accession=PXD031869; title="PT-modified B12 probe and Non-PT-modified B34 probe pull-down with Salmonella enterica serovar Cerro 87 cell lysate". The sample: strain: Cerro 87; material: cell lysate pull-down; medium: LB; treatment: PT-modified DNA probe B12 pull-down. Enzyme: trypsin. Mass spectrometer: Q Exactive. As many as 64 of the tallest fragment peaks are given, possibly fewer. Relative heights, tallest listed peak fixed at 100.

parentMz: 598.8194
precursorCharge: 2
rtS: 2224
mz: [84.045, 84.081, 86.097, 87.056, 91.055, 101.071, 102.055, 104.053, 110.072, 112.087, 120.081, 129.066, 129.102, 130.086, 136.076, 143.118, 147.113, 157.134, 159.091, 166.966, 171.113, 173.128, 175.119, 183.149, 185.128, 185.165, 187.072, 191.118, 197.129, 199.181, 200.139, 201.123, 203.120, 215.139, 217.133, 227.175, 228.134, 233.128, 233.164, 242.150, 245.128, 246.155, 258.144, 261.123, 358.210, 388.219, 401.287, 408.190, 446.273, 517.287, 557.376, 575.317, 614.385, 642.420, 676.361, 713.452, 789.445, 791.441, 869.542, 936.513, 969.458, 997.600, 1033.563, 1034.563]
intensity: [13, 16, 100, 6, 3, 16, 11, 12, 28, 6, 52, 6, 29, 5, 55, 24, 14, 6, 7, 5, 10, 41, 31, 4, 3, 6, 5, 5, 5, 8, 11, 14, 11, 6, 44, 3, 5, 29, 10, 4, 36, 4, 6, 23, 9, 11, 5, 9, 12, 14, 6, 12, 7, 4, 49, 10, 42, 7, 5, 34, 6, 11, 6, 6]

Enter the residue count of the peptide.
Length: 10 residues.

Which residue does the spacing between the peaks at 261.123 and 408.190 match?
Observed 147.067, residue mass 147.068, matched to phenylalanine (F).

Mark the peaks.
imm(L/I): 86.097
imm(Y): 136.076
imm(F): 120.081
y(6): 676.361
internal PF-CO: 217.133
y(7): 789.445
internal SL-CO: 173.128
internal PF: 245.128
y(8): 936.513
y(1): 175.119
a(2): 233.128
b(2): 261.123
internal SL: 201.123
y(9)++: 517.287
imm(E-H2O): 84.045
y(4): 446.273
y(5): 575.317
imm(E): 102.055
b(3): 408.190
internal PFL: 358.210
internal LT: 215.139
y(9) 13C: 1034.563
imm(R-NH3): 112.087
y(9): 1033.563
internal LA-CO: 157.134
internal LT-H2O: 197.129
y(2): 246.155
internal LA: 185.128

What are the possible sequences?
YPFLTESLAR, probability 0.99

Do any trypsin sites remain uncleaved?
No missed sites.

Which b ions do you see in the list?
b2 and b3.

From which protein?
Glycerol-3-phosphate dehydrogenase (A6E75_03310, A0A2T9Q9N2), residues 406 to 415; it is shared, with other genes numbering 2.